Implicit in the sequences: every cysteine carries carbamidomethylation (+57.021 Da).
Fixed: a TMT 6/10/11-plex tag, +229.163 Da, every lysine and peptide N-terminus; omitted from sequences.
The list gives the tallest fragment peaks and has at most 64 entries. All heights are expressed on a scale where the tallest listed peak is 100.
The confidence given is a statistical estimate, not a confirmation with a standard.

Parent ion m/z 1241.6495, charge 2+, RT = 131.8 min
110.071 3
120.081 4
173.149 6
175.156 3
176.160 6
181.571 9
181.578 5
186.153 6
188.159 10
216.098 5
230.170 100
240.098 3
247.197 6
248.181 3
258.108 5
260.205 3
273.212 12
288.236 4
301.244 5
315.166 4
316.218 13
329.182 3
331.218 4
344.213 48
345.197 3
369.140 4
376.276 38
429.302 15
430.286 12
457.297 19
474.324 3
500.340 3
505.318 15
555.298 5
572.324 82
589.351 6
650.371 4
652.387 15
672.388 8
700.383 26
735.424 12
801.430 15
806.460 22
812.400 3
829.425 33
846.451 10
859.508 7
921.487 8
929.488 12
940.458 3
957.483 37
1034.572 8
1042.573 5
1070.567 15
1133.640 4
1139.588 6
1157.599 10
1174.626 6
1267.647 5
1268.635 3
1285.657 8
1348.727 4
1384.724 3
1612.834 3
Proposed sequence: NLDQEQLSQVLDAM(+15.99)FEK 0.99
Modified residues: oxidation on M14
Molecular formula: C102[13C]8H178N24[15N]2O36S
Theoretical neutral mass: 2481.2827 Da
Precursor mass error: +0.7 ppm
Intensity explained: 82%
Cleavages seen: 14 of 16
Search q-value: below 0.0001
Species: Mus musculus
Observed mass: 2481.284 Da
Order not shown by the fragments: L11-D12, A13-M14
Identified fragments:
m/z 376.276: y1
m/z 505.318: y2
m/z 652.387: y3
m/z 344.213: b1
m/z 457.297: b2
m/z 572.324: b3
m/z 700.383: b4
m/z 829.425: b5
m/z 957.483: b6
m/z 1070.567: b7
m/z 1157.599: b8
m/z 1285.657: b9
m/z 1384.724: b10
m/z 1612.834: b12
m/z 735.424: y4-CH4SO
m/z 806.460: y5-CH4SO
m/z 921.487: y6-CH4SO
m/z 1034.572: y7-CH4SO
m/z 1133.640: y8-CH4SO
m/z 1348.727: y10-CH4SO
m/z 555.298: b3-NH3
m/z 812.400: b5-NH3
m/z 940.458: b6-NH3
m/z 1139.588: b8-H2O
m/z 1267.647: b9-H2O
m/z 1268.635: b9-NH3
m/z 316.218: a1
m/z 429.302: a2
m/z 672.388: a4
m/z 801.430: a5
m/z 929.488: a6
m/z 1042.573: a7
m/z 216.098: internal-SQ
m/z 240.098: internal-QE-H2O
m/z 258.108: internal-QE
m/z 315.166: internal-SQV
m/z 329.182: internal-QLS
m/z 120.081: F immonium
m/z 230.170: cleaved tag

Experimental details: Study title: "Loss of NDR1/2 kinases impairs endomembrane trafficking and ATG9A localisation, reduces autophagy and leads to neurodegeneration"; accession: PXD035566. The sample was prepared from Mus musculus. Sample conditions: strain: C57BL/6J background; material: hippocampus; time: postnatal day 20; extract: total proteome (phospho-enrichment flow-through), high-pH reversed-phase fraction; tmt mix: 5 control and 5 Ndr1/2 double knockout hippocampi; fraction: high-pH fraction 4. The protease here was trypsin. Measured on Orbitrap Eclipse (HCD).